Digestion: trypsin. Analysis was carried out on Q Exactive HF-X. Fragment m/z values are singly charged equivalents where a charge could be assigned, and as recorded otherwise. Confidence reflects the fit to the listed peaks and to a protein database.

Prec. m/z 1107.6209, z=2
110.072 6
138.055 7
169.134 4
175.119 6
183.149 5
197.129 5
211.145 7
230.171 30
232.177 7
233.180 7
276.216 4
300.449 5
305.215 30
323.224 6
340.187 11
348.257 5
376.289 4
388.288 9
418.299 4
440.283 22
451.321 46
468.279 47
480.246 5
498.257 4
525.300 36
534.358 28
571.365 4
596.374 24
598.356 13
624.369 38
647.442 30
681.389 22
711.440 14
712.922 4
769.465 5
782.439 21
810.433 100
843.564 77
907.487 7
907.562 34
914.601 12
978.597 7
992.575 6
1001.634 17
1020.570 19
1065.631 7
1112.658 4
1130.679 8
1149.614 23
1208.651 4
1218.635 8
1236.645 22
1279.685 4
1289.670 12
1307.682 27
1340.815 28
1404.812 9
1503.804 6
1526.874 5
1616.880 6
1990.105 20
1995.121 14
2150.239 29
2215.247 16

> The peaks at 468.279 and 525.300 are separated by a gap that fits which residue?
Peak-to-peak difference 57.021; matches glycine (G), residue mass 57.021.

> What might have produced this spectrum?
1. [TMTpro]-YGVGEPLESAPVLM[Oxidation]K[TMTpro] | 0.99

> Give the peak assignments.
169.134: int(PV-CO); 183.149: int(PL-CO); 197.129: int(PV); 211.145: int(PL); 305.215: whole tag; 340.187: int(EPL); 440.283: a1; 451.321: y1; 468.279: b1; 498.257: int(PLESA); 525.300: b2; 534.358: y2-CH4SO; 596.374: a3; 598.356: y2; 624.369: b3; 647.442: y3-CH4SO; 681.389: b4; 711.440: y3; 782.439: a5; 810.433: b5; 843.564: y5-CH4SO; 907.487: b6; 907.562: y5; 914.601: y6-CH4SO; 978.597: y6; 992.575: a7; 1001.634: y7-CH4SO; 1020.570: b7; 1065.631: y7; 1130.679: y8-CH4SO; 1149.614: b8; 1208.651: a9; 1218.635: b9-H2O; 1236.645: b9; 1279.685: a10; 1289.670: b10-H2O; 1307.682: b10; 1340.815: y10-CH4SO; 1404.812: y10; 1503.804: b12; 1526.874: y12-CH4SO; 1616.880: b13